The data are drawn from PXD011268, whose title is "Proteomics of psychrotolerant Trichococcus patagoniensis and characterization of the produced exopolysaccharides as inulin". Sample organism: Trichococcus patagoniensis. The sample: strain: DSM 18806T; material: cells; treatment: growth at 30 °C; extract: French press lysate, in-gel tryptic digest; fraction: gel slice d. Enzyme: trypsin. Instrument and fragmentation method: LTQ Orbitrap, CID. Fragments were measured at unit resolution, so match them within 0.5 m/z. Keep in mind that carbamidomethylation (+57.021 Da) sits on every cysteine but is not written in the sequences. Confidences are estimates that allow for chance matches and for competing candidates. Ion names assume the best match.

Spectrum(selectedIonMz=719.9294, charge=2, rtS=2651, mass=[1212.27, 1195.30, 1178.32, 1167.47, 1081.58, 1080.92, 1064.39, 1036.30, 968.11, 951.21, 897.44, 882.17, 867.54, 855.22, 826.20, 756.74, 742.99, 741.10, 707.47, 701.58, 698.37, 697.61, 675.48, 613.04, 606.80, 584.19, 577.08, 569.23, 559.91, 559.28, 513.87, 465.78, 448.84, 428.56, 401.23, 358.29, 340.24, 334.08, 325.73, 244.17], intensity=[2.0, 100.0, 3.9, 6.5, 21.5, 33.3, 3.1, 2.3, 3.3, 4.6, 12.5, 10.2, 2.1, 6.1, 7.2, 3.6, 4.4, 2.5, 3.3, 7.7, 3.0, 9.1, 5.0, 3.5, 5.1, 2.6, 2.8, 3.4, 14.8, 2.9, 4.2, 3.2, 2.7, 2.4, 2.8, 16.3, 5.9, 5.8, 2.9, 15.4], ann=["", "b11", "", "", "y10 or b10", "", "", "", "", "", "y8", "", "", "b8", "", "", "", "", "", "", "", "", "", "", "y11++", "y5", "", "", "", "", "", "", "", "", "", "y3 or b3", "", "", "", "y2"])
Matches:
  LLMLAAQNILNPK | confident, 99%
PTMs: none | Theoretical neutral mass: 1437.8378 Da | Share of listed intensity explained: 51% | Backbone bonds with an ion: 4 of 12 | From protein: DNA-directed RNA polymerase subunit beta' (rpoC, A0A2T5IJC0) | Residues: 471-483 | Taxon: Trichococcus patagoniensis | Stretches of unproven order: M3-A5, A6-N8, I9-N11, P12-K13